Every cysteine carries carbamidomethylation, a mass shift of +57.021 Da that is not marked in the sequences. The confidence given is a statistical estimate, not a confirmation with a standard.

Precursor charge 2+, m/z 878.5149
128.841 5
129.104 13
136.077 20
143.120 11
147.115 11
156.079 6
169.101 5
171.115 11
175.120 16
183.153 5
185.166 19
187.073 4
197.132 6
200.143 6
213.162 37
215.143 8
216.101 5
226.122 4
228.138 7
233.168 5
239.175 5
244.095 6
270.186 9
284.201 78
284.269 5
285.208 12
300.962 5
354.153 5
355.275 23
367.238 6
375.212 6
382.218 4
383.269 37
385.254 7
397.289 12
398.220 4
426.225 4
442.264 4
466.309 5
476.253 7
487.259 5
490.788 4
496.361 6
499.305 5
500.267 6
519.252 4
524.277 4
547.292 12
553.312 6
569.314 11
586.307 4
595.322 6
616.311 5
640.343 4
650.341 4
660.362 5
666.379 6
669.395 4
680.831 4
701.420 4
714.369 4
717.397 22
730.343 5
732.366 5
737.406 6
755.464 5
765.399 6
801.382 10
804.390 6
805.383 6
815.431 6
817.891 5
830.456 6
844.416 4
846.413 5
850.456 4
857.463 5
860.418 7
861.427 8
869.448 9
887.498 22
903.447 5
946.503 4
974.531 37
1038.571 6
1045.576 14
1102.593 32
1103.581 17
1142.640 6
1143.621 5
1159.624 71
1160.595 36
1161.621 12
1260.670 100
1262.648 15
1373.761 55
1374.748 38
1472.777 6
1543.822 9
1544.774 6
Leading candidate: LVAVITGGASGLGLATAER (confidence 0.99)
PTMs: none
Formula: C76H134N22O25
Bond coverage: 14 of 18
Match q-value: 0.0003
Protein match: 3-hydroxyacyl-CoA dehydrogenase type-2 (HSD17B10, Q99714)
Position in protein: 11-29
Precursor neutral mass: 1755.015 Da
Cleavage: one end was not made by the enzyme
Residues the ladder does not order: L1-V2, G11-L12, T16-E18
Annotation: 143.120 [int(VA-CO)], 171.115 [int(VA)], 175.120 [y1], 185.166 [a2], 197.132 [int(IT-H2O)], 213.162 [b2], 215.143 [int(IT)], 216.101 [int(TGG)], 228.138 [int(GLG)], 270.186 [int(VAV)], 284.201 [b3], 355.275 [a4], 383.269 [b4], 476.253 [y4], 496.361 [b5], 547.292 [y5], 660.362 [y6], 717.397 [y7], 887.498 [y9], 974.531 [y10], 1045.576 [y11], 1102.593 [y12], 1159.624 [y13], 1260.670 [y14], 1373.761 [y15]

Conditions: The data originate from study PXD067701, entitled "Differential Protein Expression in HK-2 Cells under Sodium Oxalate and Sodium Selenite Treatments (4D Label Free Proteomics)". Origin (species): Homo sapiens. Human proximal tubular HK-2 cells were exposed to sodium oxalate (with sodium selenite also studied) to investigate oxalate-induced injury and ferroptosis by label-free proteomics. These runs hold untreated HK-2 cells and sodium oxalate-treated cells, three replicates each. Sample conditions: strain: HK-2; material: cells. Cleaved with trypsin. Precursors were fragmented using HCD; instrument: Q Exactive.